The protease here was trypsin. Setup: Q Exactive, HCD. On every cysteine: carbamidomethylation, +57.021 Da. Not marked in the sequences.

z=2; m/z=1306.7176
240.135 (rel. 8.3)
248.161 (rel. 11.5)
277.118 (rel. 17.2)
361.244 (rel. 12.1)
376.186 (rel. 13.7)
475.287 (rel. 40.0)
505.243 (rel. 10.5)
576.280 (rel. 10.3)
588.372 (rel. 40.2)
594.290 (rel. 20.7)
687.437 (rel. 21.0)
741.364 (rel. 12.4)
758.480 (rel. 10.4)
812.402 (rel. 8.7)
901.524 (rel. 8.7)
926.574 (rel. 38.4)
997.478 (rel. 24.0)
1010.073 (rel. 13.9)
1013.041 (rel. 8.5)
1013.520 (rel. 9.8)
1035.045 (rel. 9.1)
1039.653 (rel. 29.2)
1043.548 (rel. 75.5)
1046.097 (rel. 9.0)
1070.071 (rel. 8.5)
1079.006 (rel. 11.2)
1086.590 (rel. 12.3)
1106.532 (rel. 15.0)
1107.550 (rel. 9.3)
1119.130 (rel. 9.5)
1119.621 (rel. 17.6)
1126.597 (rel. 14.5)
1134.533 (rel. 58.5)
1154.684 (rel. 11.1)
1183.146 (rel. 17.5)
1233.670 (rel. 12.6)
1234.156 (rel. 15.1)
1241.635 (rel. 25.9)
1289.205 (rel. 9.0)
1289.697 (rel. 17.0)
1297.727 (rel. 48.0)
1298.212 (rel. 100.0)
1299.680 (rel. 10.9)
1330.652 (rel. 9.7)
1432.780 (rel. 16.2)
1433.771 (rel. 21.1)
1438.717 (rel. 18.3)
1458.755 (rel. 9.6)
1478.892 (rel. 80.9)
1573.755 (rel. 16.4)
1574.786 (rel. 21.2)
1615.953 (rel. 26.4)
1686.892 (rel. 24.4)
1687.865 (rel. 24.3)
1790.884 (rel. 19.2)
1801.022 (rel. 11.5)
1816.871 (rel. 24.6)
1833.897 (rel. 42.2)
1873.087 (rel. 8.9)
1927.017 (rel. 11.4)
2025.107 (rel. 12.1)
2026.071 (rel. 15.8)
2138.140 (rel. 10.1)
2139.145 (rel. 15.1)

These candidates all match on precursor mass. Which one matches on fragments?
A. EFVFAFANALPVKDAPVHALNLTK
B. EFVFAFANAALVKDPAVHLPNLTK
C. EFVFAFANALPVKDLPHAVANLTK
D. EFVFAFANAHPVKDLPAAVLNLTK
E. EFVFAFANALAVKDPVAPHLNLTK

Option D. Looking at matched b and y ions, we get 19 for A, 17 for B, 17 for C, 30 for D and 19 for E.

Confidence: 0.99
Ion assignments: {"248.161": "y2", "361.244": "y3", "475.287": "y4", "588.372": "y5", "687.437": "y6", "758.480": "y7", "926.574": "y9", "1039.653": "y10", "1154.684": "y11", "1478.892": "y14", "1615.953": "y15", "1801.022": "y17", "1010.073": "y19(2+)", "1119.130": "y21(2+)", "277.118": "b2", "376.186": "b3", "594.290": "b5", "741.364": "b6", "812.402": "b7", "997.478": "b9", "1134.533": "b10", "1330.652": "b12", "1458.755": "b13", "1573.755": "b14", "1686.892": "b15", "1013.041": "b19(2+)", "2138.140": "b20", "1126.597": "b21(2+)", "1183.146": "b22(2+)", "1233.670": "b23(2+)", "505.243": "b4-H2O", "576.280": "b5-H2O", "1297.727": "p-H2O(2+)", "1298.212": "p-NH3(2+)", "240.135": "int PAA", "2139.145": "b20 iso1"}